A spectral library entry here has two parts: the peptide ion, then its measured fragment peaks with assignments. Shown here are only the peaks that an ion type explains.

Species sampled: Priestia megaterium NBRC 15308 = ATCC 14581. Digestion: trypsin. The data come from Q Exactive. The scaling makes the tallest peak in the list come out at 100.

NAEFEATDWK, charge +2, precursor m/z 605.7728
84.045 : 27 "immonium E-H2O"
84.081 : 39 "immonium K-NH3"
87.056 : 11 "a1"
88.040 : 15 "immonium D"
102.055 : 33 "immonium E"
120.081 : 42 "immonium F"
129.102 : 43 "y1-H2O"
130.086 : 10 "y1-NH3"
147.113 : 17 "y1"
158.092 : 100 "a2"
159.092 : 22 "immonium W"
169.061 : 55 "b2-NH3"
186.087 : 60 "b2"
297.119 : 5 "b3-H2O"
298.103 : 10 "b3-NH3"
315.130 : 13 "b3"
316.166 : 7 "y2-NH3"
333.192 : 43 "y2"
549.267 : 4 "y4"
620.305 : 7 "y5"
Estimated probability: 0.99

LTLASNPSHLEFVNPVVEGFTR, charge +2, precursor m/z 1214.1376
175.118 : 11 "y1"
187.144 : 8 "a2"
197.128 : 13 "b2-H2O"
212.104 : 4 "int. NP"
215.139 : 18 "b2"
223.154 : 9 "int. HL-CO"
249.122 : 5 "int. FT"
251.149 : 11 "int. HL"
259.141 : 5 "y2-NH3"
286.174 : 4 "int. TLA"
304.141 : 6 "int. PSH-H2O"
310.212 : 19 "b3-H2O"
311.173 : 7 "int. VNP"
322.152 : 6 "int. PSH"
362.182 : 4 "int. HLE-H2O"
380.194 : 11 "int. HLE"
386.201 : 5 "int. LASN"
435.232 : 4 "int. PSHL"
480.256 : 80 "y4"
564.279 : 7 "int. PSHLE"
591.286 : 4 "y5-H2O"
609.299 : 13 "y5"
708.364 : 21 "y6"
711.346 : 5 "int. PSHLEF"
887.457 : 4 "y8-NH3"
904.488 : 100 "y8"
921.487 : 8 "b9"
1001.500 : 13 "y9-NH3"
1018.530 : 69 "y9"
1034.569 : 9 "b10"
1117.604 : 24 "y10"
1163.607 : 8 "b11"
1264.666 : 30 "y11"
1375.701 : 18 "y12-H2O"
1393.714 : 91 "y12"
1506.787 : 87 "y13"
1643.853 : 35 "y14"
1827.936 : 71 "y16"
Estimated probability: 0.99

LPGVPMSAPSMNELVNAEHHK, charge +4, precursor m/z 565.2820
183.149 : 30 "a2"
211.145 : 25 "b2"
266.161 : 40 "y2-H2O"
284.171 : 49 "y2"
339.239 : 71 "a4"
367.234 : 89 "b4"
421.230 : 52 "y3"
464.287 : 33 "b5"
621.310 : 27 "y5"
664.349 : 100 "b7-H2O"
718.332 : 32 "y6-NH3"
735.354 : 95 "y6"
753.363 : 32 "y13++"
834.421 : 61 "y7"
947.507 : 33 "y8"
Estimated probability: 0.99

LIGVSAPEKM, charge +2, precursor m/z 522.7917
84.081 : 10 "immonium K-NH3"
86.097 : 100 "immonium L/I"
129.102 : 20 "int. GV-CO"
150.058 : 1 "y1"
157.097 : 2 "int. GV"
199.108 : 3 "int. PE-CO"
199.180 : 69 "a2"
227.102 : 7 "int. PE"
227.175 : 12 "b2"
278.153 : 6 "y2"
284.197 : 7 "b3"
355.198 : 7 "int. PEK"
504.248 : 7 "y4"
662.315 : 1 "y6"
818.406 : 2 "y8"
Estimated probability: 0.99

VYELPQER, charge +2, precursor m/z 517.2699
72.081 : 43 "immonium V"
86.097 : 6 "immonium L/I"
136.076 : 100 "immonium Y"
158.092 : 1 "y1-NH3"
175.119 : 7 "y1"
226.118 : 4 "int. PQ"
235.144 : 63 "a2"
263.139 : 21 "b2"
265.117 : 4 "int. YE-CO"
293.113 : 8 "int. YE"
304.161 : 2 "y2"
355.160 : 2 "int. PQE"
392.181 : 3 "b3"
432.220 : 2 "y3"
512.244 : 3 "y4-NH3"
529.272 : 29 "y4"
642.356 : 7 "y5"
753.385 : 1 "y6-H2O"
771.397 : 4 "y6"
Estimated probability: 0.99